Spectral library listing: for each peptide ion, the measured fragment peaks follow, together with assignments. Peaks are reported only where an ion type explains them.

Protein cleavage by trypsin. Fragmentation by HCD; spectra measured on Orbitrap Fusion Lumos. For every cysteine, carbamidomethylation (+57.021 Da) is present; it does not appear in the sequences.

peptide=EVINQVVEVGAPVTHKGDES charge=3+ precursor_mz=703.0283
169.134 101 internal PV-CO
197.129 67 internal PV
200.140 96 internal IN-CO
201.124 997 a2
211.108 169 b2-H2O
217.082 87 y2-H2O
228.135 266 internal IN
229.119 657 b2
243.109 412 internal NQ
328.187 130 internal VVE
342.178 279 internal NQV
356.194 195 internal INQ
357.177 78 internal EVGA
438.236 117 b4-H2O
441.246 78 internal NQVV
455.262 110 internal VINQ
456.245 151 b4
485.236 297 y9^2
535.236 185 y5
549.266 115 y11^2
563.334 107 internal PVTHK
566.295 133 b5-H2O
584.307 74 b5
598.800 113 y12^2
663.321 82 y13^2
665.367 73 b6-H2O
672.295 248 y6
683.373 99 b6
712.856 132 y14^2
713.357 135 y14^2 iso1
762.394 72 y15^2
773.343 359 y7
872.409 114 y8
969.464 999 y9
1040.501 142 y10
1097.523 702 y11
1196.592 264 y12
1307.630 80 y13-H2O
1325.635 243 y13
1424.703 236 y14
1523.769 71 y15
Conf.: very strong, 99%